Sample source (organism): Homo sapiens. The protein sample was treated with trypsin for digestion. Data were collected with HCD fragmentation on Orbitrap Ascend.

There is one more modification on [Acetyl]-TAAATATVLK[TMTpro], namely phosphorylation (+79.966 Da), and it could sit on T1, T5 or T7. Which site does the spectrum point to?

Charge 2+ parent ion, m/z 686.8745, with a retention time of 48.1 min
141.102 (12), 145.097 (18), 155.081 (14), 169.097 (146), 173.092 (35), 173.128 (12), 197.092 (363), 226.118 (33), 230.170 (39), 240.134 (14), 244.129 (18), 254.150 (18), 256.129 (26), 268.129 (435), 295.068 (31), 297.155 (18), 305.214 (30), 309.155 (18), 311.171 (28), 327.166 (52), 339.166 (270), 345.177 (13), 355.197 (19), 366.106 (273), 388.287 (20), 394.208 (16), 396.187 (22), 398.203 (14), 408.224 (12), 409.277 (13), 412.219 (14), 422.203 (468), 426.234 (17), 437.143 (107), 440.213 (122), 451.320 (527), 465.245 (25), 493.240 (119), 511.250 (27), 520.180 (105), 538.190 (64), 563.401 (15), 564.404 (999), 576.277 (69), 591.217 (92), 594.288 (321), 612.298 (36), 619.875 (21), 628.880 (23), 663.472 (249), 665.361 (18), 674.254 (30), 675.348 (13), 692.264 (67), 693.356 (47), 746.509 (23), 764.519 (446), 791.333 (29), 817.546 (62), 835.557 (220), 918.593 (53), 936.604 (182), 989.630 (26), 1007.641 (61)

Ion(s) b3 at 366.106, b4 at 437.143 and y6 at 936.604: match for T1, no match for T5. For b3 at 366.106, y4 at 764.519 and y5 at 835.557, T1 gives a match and placement on T7 gives none. It sits on T1: [Acetyl]-T[Phospho]AAATATVLK[TMTpro].

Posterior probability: 0.99
Identified fragments:
564.40: y2
451.32: y1
764.52: y4
268.13: b3-H3PO4
197.09: b2-H3PO4
366.11: b3
339.17: b4-H3PO4
663.47: y3
835.56: y5
936.60: y6
440.21: b5-H3PO4
437.14: b4
520.18: b5-H2O
591.22: b6-H2O
692.26: b7-H2O
538.19: b5
817.55: y5-H2O
1007.64: y7
918.59: y6-H2O
612.30: b7-H3PO4
173.09: AT internal
226.12: AAT-H2O internal
295.07: b2
305.21: whole tag
791.33: b8-H2O
511.25: b6-H3PO4
989.63: y7-H2O
746.51: y4-H2O
244.13: AAT internal
145.10: AT-CO internal
155.08: AT-H2O internal
409.28: y5-H2O(2+)
345.18: ATAT internal